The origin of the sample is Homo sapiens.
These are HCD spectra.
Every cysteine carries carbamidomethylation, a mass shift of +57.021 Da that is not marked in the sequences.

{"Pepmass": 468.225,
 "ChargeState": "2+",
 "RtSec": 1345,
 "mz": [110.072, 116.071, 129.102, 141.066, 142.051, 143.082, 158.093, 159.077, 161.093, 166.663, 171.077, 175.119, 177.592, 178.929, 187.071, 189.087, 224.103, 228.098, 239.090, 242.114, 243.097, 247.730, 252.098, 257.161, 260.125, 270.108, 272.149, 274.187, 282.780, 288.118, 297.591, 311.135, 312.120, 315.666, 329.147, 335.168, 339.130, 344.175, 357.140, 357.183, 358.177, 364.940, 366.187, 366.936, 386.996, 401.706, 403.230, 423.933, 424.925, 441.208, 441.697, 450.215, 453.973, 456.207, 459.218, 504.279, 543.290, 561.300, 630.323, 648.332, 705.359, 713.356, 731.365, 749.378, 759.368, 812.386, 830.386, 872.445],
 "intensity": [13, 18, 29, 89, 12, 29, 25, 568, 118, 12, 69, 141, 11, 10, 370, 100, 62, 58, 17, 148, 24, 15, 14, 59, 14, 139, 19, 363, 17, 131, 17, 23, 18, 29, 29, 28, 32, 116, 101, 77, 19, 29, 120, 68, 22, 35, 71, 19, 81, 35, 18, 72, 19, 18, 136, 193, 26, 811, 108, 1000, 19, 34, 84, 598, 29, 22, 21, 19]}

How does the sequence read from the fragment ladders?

A neutral mass of 934.435 Da follows from the precursor at m/z 468.225 with charge 2+.

Stepping through the y ions from the C-terminus, beginning from water plus a proton (19.018):
y1 175.119: +156.101 = R
y2 274.187: +99.068 = V
y3 403.230: +129.043 = E
y4 504.279: +101.049 = T
y5 561.300: +57.021 = G
y6 648.332: +87.032 = S
y7 749.378: +101.046 = T
How far from the last y ion to MH+? 186.06 = maybe W, or A + D, or E + G; order not shown

The b-ion series, read from the N-terminus, with a start of 1.007 (one proton):
b? 187.071: +186.064 = maybe W, or A + D, or E + G; order not shown
b? 288.118: +101.047 = T

Putting the steps together: [186.064]TSGTEVR. This is not a full sequence.

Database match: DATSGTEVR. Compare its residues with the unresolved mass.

DA accounts for the 186.064 gap (calc. 186.064).
Peptide mass: 934.436 Da (calculated).

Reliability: very strong
Fragment ions: y1-NH3+ at 158.093 | a2+ at 159.077 | internal TS-CO at 161.093 | internal TS-H2O at 171.077 | y1+ at 175.119 | b2+ at 187.071 | internal TS at 189.087 | y2-NH3+ at 257.161 | a3+ at 260.125 | b3-H2O+ at 270.108 | y5-H2O++ at 272.149 | y2+ at 274.187 | b3+ at 288.118 | y6-H2O++ at 315.666 | b4-H2O+ at 357.140 | y7-H2O++ at 366.187 | y8-H2O++ at 401.706 | y3+ at 403.230 | prec-H2O++ at 459.218 | y4+ at 504.279 | y5-H2O+ at 543.290 | y5+ at 561.300 | y6-H2O+ at 630.323 | y6+ at 648.332 | y7-H2O+ at 731.365 | y7+ at 749.378